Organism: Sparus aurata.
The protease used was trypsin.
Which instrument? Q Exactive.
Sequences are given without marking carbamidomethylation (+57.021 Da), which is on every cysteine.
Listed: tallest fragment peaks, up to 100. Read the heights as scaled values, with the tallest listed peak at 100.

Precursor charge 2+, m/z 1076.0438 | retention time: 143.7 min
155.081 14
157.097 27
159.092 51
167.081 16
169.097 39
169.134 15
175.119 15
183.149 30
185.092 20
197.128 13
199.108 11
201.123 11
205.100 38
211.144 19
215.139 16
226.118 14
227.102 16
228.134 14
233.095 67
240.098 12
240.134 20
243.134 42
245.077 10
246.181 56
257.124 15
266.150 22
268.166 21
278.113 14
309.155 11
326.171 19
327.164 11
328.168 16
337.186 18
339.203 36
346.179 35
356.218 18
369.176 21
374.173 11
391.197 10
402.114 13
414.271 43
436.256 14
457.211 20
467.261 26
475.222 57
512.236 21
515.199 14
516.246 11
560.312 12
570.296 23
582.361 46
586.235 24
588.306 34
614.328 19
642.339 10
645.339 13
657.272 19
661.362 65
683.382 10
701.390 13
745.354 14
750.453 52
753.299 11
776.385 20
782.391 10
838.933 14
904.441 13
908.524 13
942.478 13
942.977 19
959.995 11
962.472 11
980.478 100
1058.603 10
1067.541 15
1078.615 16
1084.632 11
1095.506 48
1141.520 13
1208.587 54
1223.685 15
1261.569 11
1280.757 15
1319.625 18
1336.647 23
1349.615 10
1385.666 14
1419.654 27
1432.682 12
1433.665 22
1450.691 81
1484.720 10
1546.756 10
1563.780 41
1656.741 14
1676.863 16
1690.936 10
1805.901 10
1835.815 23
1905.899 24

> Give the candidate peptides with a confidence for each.
TMLELLNQLDGFDSRGDVK
Match confidence: very strong, 99%

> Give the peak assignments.
  205.100 a_2
  215.139 int(LE-CO)
  228.134 int(LN)
  233.095 b_2
  243.134 int(LE)
  246.181 y_2
  328.168 b_3-H2O
  346.179 b_3
  356.218 int(LEL)
  374.173 int(MLE)
  457.211 b_4-H2O
  475.222 b_4
  560.312 a_5
  570.296 b_5-H2O
  588.306 b_5
  661.362 y_6
  683.382 b_6-H2O
  701.390 b_6
  776.385 y_7
  782.391 y_14++
  838.933 y_15++
  959.995 y_17++
  962.472 y_9-H2O
  980.478 y_9
  1095.506 y_10
  1208.587 y_11
  1319.625 y_12-NH3
  1336.647 y_12
  1432.682 y_13-H2O
  1433.665 y_13-NH3
  1450.691 y_13
  1546.756 y_14-NH3
  1563.780 y_14
  1676.863 y_15
  1805.901 y_16
  1905.899 b_17

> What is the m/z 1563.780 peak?
The peak at m/z 1563.780 belongs to y_14, i.e. the last 14 residues (LNQLDGFDSRGDVK), charge 1+.

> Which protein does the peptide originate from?
26S proteasome regulatory subunit 4 (PSMC1, A0A671VLR0), residues 320 to 338.

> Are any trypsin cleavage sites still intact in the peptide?
1, C-terminal to R15.

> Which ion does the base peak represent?
m/z 980.478 is y_9: the last 9 residues (GFDSRGDVK), charge 1+.